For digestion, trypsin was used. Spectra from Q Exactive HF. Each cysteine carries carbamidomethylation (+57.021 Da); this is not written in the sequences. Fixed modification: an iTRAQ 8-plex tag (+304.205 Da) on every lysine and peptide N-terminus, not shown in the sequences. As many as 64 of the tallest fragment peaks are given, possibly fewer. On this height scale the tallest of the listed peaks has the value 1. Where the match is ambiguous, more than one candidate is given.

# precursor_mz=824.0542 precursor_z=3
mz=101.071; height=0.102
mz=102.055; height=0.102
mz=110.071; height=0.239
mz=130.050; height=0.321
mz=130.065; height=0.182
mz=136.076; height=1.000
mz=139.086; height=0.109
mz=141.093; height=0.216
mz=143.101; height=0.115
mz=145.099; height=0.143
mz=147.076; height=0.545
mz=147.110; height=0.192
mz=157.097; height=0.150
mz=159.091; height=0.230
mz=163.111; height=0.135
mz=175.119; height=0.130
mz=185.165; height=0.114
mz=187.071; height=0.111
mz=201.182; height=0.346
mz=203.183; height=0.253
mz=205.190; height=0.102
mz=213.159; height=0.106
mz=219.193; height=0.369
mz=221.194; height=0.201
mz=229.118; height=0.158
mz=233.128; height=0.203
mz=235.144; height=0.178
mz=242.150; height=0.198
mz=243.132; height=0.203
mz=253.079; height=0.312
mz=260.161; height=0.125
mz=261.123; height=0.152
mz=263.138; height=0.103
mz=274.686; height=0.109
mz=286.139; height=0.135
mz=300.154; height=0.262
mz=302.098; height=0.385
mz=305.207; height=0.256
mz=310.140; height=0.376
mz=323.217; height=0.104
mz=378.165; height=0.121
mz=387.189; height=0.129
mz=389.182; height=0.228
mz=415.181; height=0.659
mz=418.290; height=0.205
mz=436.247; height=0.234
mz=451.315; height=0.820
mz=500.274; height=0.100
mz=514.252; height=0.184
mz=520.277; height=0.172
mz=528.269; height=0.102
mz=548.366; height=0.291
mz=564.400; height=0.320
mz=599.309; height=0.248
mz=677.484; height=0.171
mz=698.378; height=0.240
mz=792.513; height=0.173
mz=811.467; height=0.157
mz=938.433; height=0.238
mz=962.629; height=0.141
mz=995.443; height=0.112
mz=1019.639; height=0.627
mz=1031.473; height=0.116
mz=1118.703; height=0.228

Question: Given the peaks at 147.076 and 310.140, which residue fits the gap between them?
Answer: Difference 163.064, in line with tyrosine (Y) (residue mass 163.063).

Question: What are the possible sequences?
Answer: MYVLYPSSEDRDDWVYQ (confidence 0.99)

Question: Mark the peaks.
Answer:
136.076 → imm. Y
147.076 → y1
310.140 → y2
130.050 → y1-NH3
599.309 → b2
698.378 → b3
938.433 → b13²⁺
436.247 → b1
159.091 → imm. W
811.467 → b4
1031.473 → b14²⁺
101.071 → imm. Q
102.055 → imm. E

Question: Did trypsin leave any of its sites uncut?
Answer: Missed cleavage count: 1; located after R11.

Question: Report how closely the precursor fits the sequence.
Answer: The calculated m/z is 824.0561, so the error is -2.3 ppm.

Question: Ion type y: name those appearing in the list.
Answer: y1 and y2.